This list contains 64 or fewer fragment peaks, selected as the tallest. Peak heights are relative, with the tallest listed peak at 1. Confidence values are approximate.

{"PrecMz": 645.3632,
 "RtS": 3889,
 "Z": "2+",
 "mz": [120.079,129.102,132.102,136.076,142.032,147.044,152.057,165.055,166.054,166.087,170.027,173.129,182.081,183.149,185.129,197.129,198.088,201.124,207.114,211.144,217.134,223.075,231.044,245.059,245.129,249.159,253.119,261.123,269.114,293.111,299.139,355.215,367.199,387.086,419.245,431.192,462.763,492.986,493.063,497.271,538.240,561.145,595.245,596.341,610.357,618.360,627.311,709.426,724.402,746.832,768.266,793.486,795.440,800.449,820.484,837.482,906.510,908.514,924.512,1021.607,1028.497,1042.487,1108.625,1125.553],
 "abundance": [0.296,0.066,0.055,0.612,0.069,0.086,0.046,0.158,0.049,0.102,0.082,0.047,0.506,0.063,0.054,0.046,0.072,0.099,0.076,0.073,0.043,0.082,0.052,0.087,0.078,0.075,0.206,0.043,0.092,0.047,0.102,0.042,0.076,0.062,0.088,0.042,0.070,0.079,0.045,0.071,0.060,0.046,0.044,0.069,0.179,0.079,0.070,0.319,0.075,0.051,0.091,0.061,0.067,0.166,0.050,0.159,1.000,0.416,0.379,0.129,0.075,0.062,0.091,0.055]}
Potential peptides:
1. LPVGSGVVQSLAY | 0.99
PTMs: none
Chemical formula: C59H96N14O18
Calculated mass: 1288.7027 Da
Error: +7.1 ppm
Bond coverage: 7 of 12
From protein: WD repeat domain-containing protein 83 (WDR83, Q9BRX9)
Protein's organism: Homo sapiens
Neutral mass: 1288.712 Da
Stretches of unproven order: L1-P2, V3-V7
Peaks accounted for: 182.081 y1, 253.119 y2, 211.144 b2, 610.357 b7, 709.426 b8, 837.482 b9, 924.512 b10, 1108.625 b12, 906.510 b10-H2O, 183.149 a2, 173.129 internal-SL-CO, 185.129 internal-LA, 197.129 internal-PV, 201.124 internal-SL, 497.271 internal-PVGSGV, 136.076 immonium Y

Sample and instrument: The sample under study is from Homo sapiens. Experimental condition: strain: C1R.B*35:01; material: B-lymphoblastoid cells; genotype: transfected with HLA-B*35:01; treatment: uninfected; extract: HLA class I peptides immunopurified with W6/32 antibody; fraction: pool 3. Take into account that no protease digestion was applied to these peptides. Which instrument? Q Exactive.